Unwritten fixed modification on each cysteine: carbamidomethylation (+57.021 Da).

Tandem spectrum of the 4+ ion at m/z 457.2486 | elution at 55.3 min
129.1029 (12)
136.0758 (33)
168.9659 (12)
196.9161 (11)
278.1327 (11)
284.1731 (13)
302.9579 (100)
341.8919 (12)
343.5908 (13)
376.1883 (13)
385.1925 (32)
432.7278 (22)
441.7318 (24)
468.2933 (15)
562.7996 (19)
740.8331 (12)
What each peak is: 129.1029 -> y1-H2O | 136.0758 -> imm(Y) | 284.1731 -> y2 | 376.1883 -> b7-H2O^2 | 385.1925 -> b7^2 | 432.7278 -> b8-H2O^2 | 441.7318 -> b8^2 | 468.2933 -> y4 | 562.7996 -> b10^2
Candidate: RASMVHSLIEAYALHK (high)
Formula: C81H132N24O22S | Theoretical neutral mass: 1824.9669 Da | Precursor error: -0.9 ppm | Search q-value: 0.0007 | Source protein: Histone deacetylase 8 (HDAC8, Q9BY41) | Measured neutral mass: 1824.965 Da | Residues whose order the peaks leave open: R1-S7, I9-E10, A11-Y12, A13-L14, H15-K16

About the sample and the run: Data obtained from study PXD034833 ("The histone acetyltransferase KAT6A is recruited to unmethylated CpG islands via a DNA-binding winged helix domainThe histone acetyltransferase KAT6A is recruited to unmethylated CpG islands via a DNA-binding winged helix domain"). Origin (species): Homo sapiens. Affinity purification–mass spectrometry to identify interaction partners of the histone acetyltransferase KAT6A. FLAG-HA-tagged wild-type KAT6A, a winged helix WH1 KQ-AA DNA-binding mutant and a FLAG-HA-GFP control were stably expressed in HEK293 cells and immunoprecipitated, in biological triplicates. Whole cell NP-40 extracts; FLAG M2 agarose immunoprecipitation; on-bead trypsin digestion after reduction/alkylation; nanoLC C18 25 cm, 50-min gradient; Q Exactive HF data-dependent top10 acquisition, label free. Recorded for this sample: strain: HEK293; material: cells; extract: FLAG immunoprecipitation. Digestion of the proteins employed trypsin. Fragment spectra were generated by HCD and measured on Q Exactive HF.